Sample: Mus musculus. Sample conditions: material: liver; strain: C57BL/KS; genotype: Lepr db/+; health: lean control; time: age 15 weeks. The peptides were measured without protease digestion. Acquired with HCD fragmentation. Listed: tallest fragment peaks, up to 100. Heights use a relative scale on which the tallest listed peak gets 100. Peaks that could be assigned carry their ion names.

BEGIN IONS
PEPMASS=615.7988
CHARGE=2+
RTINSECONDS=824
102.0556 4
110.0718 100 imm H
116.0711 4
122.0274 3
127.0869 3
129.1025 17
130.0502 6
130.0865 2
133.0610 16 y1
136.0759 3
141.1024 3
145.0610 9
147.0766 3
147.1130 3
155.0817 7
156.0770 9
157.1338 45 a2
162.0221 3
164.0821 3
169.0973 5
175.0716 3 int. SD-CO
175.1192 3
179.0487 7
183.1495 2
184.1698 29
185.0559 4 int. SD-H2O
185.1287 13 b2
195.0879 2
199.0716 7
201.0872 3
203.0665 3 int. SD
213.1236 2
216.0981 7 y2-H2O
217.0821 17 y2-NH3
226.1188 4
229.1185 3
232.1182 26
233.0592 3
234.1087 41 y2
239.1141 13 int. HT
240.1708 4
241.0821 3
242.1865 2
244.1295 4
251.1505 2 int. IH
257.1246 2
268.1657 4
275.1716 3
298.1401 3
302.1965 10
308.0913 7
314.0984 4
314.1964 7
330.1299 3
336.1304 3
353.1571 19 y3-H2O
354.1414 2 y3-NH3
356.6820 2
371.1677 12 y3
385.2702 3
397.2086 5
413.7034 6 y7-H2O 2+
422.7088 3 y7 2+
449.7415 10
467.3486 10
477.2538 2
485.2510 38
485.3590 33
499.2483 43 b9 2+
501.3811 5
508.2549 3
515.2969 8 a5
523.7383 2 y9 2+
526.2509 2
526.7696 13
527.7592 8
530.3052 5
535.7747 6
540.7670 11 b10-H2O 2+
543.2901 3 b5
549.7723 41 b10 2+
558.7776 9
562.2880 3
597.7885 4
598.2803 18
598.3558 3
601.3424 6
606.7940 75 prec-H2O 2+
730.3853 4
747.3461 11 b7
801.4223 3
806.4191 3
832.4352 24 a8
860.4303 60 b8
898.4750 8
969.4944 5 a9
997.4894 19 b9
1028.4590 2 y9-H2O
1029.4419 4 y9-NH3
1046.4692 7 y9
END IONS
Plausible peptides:
* AISDRTCIHTN | 0.99
Elemental formula: C49H83N17O18S; Precursor mass error: +0.6 ppm; Intensity explained: 58%; Backbone bonds with an ion: 7 of 10; Organism: Mus musculus; Precursor neutral mass: 1229.583 Da; Order taken from the database: A1-I2, S3-D4, T6-C7